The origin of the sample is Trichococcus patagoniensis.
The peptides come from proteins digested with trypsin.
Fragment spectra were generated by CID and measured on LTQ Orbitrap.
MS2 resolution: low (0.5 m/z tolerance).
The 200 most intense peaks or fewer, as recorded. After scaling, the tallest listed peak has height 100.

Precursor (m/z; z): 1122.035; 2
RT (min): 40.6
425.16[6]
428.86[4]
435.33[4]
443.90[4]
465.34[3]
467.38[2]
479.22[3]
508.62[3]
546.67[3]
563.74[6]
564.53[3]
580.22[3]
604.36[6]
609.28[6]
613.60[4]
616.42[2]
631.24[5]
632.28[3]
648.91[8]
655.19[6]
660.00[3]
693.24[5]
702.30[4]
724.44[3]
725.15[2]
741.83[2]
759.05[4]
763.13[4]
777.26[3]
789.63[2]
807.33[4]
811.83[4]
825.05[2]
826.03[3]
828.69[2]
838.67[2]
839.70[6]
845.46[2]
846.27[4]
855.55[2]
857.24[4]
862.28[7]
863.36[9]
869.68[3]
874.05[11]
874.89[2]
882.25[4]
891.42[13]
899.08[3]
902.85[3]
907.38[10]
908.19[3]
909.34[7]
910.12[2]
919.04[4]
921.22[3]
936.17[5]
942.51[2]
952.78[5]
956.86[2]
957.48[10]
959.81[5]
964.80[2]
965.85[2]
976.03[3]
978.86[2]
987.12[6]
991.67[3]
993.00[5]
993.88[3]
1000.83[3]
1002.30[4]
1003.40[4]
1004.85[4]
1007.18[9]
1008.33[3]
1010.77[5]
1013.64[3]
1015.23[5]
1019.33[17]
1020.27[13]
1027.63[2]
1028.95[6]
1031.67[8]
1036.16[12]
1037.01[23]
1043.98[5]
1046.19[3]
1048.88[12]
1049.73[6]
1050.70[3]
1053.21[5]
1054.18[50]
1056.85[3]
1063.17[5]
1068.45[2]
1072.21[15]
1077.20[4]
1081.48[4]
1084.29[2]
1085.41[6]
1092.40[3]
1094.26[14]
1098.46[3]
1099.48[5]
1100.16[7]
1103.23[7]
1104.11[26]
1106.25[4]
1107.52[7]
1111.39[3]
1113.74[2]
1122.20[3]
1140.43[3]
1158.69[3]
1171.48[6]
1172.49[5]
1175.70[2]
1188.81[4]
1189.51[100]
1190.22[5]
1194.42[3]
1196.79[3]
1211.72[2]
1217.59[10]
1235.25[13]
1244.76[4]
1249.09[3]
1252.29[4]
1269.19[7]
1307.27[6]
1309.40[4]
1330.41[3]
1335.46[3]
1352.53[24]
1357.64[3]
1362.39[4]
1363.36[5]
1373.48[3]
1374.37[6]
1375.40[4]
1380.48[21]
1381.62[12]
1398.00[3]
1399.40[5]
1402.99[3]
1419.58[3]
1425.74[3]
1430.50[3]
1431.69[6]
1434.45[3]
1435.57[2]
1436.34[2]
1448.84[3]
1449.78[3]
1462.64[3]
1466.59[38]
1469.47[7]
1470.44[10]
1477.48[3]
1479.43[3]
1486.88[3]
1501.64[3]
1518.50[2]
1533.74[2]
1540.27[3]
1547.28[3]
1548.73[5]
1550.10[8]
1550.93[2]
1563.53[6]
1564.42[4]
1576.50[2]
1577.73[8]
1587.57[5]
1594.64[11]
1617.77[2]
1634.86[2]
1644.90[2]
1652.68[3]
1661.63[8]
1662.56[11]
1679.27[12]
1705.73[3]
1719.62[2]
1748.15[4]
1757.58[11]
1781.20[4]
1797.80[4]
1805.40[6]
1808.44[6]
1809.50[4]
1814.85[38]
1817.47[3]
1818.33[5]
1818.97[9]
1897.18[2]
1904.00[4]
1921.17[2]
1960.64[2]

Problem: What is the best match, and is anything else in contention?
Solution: GSNAVGYQNYPDNGLEEFIR
P(correct): 0.90

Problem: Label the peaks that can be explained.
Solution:
693.24 → y5
863.36 → y7
1092.40 → y9
1189.51 → y10
1352.53 → y11
1466.59 → y12
1594.64 → y13
1757.58 → y14
1814.85 → y15
957.48 → y16^2
648.91 → b7
777.26 → b8
891.42 → b9
1054.18 → b10
1380.48 → b13
1171.48 → y10-18
1577.73 → y13-17
631.24 → b7-18
1036.16 → b10-18
1419.58 → b14-18
1661.63 → b16-18
1662.56 → b16-17
1381.62 → b13 M+1

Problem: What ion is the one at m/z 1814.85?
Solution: Assignment for m/z 1814.85: y15, i.e. the last 15 residues (GYQNYPDNGLEEFIR), charge 1+.

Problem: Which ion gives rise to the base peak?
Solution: Peak m/z 1189.51 -> y10: the last 10 residues (PDNGLEEFIR), charge 1+.

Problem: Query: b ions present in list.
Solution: b7, b8, b9, b10 and b13.

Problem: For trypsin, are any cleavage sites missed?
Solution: The peptide contains none.